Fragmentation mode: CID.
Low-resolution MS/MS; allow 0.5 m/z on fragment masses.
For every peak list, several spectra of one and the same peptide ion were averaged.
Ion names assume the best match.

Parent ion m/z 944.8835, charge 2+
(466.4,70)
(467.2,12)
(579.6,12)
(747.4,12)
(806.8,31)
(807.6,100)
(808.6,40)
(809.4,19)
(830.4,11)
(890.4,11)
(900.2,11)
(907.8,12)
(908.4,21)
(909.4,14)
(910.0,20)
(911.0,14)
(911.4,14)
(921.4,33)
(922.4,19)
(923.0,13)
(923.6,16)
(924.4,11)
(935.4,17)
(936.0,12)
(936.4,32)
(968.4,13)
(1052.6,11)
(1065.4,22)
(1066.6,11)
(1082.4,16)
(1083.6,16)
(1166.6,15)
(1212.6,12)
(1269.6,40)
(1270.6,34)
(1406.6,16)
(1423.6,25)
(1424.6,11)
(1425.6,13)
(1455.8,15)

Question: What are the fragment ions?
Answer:
- 466.4: y4
- 579.6: y5 +I
- 807.6: y7 +PM
- 921.4: y8 +N
- 1052.6: y9 +M
- 1212.6: y10 +C[Carbamidomethyl]
- 1269.6: y11 +G
- 1455.8: y12 +W
- 968.4: b8
- 1082.4: b9 +N
- 1423.6: b12 +PMI
- 1065.4: b9-NH3
- 1406.6: b12-NH3
- 936.0: p-H2O(2+)
- 467.2: y4 iso1
- 808.6: y7 iso1
- 922.4: y8 iso1
- 1066.6: b9-NH3 iso1
- 1270.6: y11 iso1
- 1424.6: b12 iso1

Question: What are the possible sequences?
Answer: AC[Carbamidomethyl]SDWGC[Carbamidomethyl]MNPMIGSFR - almost certain

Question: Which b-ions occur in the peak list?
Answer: b8, b9 and b12.

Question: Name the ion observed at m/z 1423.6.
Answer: The peak at m/z 1423.6 is the ion b12, which here means the first 12 residues (ACSDWGCMNPMI), charge 1+.